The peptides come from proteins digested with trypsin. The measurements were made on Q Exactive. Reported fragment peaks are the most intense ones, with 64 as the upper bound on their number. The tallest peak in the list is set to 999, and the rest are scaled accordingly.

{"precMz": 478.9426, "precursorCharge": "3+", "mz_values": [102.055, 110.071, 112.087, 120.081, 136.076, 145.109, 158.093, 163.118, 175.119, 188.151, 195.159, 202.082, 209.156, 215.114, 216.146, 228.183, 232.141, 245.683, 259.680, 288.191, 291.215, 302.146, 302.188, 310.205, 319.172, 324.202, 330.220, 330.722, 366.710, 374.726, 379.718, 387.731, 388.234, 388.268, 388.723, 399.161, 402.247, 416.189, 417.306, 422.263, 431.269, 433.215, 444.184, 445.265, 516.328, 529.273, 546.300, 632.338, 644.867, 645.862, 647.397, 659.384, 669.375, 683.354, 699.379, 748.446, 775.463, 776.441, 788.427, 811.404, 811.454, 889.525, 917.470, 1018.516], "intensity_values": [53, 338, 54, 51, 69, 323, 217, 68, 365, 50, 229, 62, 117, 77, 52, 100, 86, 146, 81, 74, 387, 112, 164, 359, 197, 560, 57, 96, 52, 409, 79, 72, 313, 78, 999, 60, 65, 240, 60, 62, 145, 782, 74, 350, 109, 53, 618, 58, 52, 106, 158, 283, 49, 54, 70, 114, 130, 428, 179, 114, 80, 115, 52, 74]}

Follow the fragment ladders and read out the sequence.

Precursor at m/z 478.9426 and 3+, hence neutral mass 1433.806 Da.

Beginning at water plus a proton (19.018), read the y ions from the C-terminus:
y1 175.119: +156.101 = R
y2 232.141: +57.022 = G
y3 319.172: +87.031 = S
y4 433.215: +114.043 = N
y5 546.300: +113.085 = L/I
y6 659.384: +113.084 = L/I
y7 788.427: +129.043 = E
y8 917.470: +129.043 = E
y9 1018.516: +101.046 = T
Last y ion to MH+: 416.30 = K(+144.10) with the terminal +144.10

The b ions, taken from the N-terminus, build up from a proton (1.007):
b1 417.306: +416.299 = K(+144.10) with the terminal +144.10
b3 647.397: +230.091 = a gap that may be E + T, or M + V (this step gives no order)
b4 776.441: +129.044 = E
b5 889.525: +113.084 = L/I

Matched to [+144.1021]-K[+144.1021]TEELINSGR, 1433.808 Da calc. Note that the steps do not separate L from I.

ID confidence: 0.99
Fragment annotation: 102.055 -> immonium E, 112.087 -> immonium R-NH3, 145.109 -> whole tag, 158.093 -> y1-NH3, 175.119 -> y1, 202.082 -> internal-NS, 209.156 -> b1++, 215.114 -> y2-NH3, 232.141 -> y2, 259.680 -> b2++, 302.146 -> y3-NH3, 319.172 -> y3, 324.202 -> b3++, 379.718 -> b4-H2O++, 388.723 -> b4++, 416.189 -> y4-NH3, 417.306 -> b1, 433.215 -> y4, 445.265 -> b5++, 529.273 -> y5-NH3, 546.300 -> y5, 647.397 -> b3, 659.384 -> y6, 748.446 -> a4, 776.441 -> b4, 788.427 -> y7, 889.525 -> b5, 917.470 -> y8, 1018.516 -> y9